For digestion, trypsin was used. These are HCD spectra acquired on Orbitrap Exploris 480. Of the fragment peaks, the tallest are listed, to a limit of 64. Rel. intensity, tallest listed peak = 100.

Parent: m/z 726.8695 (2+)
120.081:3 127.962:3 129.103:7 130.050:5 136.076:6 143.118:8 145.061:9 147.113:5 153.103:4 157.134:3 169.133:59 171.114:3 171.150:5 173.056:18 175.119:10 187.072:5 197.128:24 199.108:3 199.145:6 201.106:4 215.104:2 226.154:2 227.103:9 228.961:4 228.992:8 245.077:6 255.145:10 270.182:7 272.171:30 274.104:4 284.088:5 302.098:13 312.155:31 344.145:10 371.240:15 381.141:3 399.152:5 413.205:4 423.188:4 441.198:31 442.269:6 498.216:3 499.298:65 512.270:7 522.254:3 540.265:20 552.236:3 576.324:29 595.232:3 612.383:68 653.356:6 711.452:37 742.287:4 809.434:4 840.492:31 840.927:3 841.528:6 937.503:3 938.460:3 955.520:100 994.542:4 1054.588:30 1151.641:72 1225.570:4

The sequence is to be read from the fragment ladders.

The precursor ion (m/z 726.8695, charge 2+) has a neutral mass of 1451.724 Da.

Beginning at water plus a proton (19.018), read the y ions from the C-terminus:
y1 175.119: +156.101 = R
y2 272.171: +97.052 = P
y3 371.240: +99.069 = V
y? 499.298: +128.058 = a gap that may be Q, or A + G (this step gives no order)
y? 612.383: +113.085 = L/I
y? 711.452: +99.069 = V
y? 840.492: +129.040 = E
y? 955.520: +115.028 = D
y? 1054.588: +99.068 = V
y? 1151.641: +97.053 = P
Mass difference, last y ion to MH+: 301.09 = a gap that may be D + W (this step gives no order)

b ladder, starting at 1.007 for a proton, read from the N-terminus:
b2 173.056: +172.049 = a gap that may be D + G (this step gives no order)
b3 302.098: +129.042 = E
b4 399.152: +97.054 = P
b5 498.216: +99.064 = V
b7 742.287: +244.071 = a gap that may be D + E, or M(+15.99) + P (this step gives no order)

Reading, N- to C-terminus: [gap 172.049]EPVDEVL[gap 128.058]VPR (unresolved stretches are given as masses). L = Leu or Ile.

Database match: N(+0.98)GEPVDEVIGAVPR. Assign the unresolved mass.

N(+0.98)G accounts for the 172.049 gap (calc. 172.048).
GA accounts for the 128.058 gap (calc. 128.059).
Its calculated mass is 1451.726 Da, and the precursor gives 1451.724.

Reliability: 0.98
Matched peaks: 955.520 [y9]; 1151.641 [y11]; 612.383 [y6]; 499.298 [y5]; 169.133 [int. PV-CO]; 711.452 [y7]; 840.492 [y8]; 312.155 [int. PVD]; 441.198 [int. EPVD]; 1054.588 [y10]; 272.171 [y2]; 576.324 [y11 2+]; 197.128 [int. PV]; 540.265 [int. PVDEV]; 173.056 [b2]; 371.240 [y3]; 302.098 [b3]; 344.145 [int. VDE]; 255.145 [y2-NH3]; 175.119 [y1]; 227.103 [int. EP]; 145.061 [a2]; 143.118 [int. IG-CO]; 270.182 [int. VIG]; 245.077 [int. DE]; 399.152 [b4]; 187.072 [int. GE]; 284.088 [b3-H2O]; 742.287 [b7]; 274.104 [a3]; 381.141 [b4-H2O]; 937.503 [y9-H2O]; 498.216 [b5]; 171.114 [int. IG]; 199.108 [int. EP-CO]; 595.232 [b6-H2O]; 215.104 [int. VD]